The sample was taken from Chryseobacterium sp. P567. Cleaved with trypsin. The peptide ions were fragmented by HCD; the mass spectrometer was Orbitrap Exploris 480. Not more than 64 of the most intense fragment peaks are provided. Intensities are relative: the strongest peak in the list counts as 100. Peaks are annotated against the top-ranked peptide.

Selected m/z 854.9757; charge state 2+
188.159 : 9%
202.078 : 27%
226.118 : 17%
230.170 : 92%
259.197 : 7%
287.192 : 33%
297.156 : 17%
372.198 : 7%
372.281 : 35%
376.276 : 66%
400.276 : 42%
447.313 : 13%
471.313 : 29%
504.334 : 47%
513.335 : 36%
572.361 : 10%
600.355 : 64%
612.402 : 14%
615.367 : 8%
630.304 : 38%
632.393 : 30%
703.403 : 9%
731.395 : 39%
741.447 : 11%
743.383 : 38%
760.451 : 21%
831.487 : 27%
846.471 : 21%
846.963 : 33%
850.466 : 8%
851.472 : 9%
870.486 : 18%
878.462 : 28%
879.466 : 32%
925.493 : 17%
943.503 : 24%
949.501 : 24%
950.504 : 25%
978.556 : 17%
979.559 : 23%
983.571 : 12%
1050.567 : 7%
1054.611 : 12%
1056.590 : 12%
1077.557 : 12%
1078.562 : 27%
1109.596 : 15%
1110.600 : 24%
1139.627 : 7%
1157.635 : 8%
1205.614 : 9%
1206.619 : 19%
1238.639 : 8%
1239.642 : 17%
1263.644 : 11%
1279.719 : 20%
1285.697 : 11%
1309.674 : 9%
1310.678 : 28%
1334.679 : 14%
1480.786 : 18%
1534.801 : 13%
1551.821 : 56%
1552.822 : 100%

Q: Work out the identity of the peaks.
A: {"y1": 376.276, "y2": 447.313, "y3": 504.334, "y4": 632.393, "y5": 760.451, "y6": 831.487, "y7": 978.556, "y8": 1109.596, "y9": 1238.639, "y10": 1309.674, "b1": 287.192, "b2": 400.276, "b3": 471.313, "b4": 600.355, "b5": 731.395, "b6": 878.462, "b7": 949.501, "b8": 1077.557, "b9": 1205.614, "y4-NH3": 615.367, "a1": 259.197, "a2": 372.281, "a4": 572.361, "a5": 703.403, "a6": 850.466, "p-NH3++": 846.471, "tag ion": 230.170, "b6 M+1": 879.466, "b7 M+1": 950.504}

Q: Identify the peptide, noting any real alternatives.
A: (tmt)-GIAEMFAQQGAK(tmt) (prob. 0.99)

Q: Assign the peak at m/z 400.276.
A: m/z 400.276, ion b2, the first 2 residues (GI), charge 1+.

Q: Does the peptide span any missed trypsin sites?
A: No missed sites.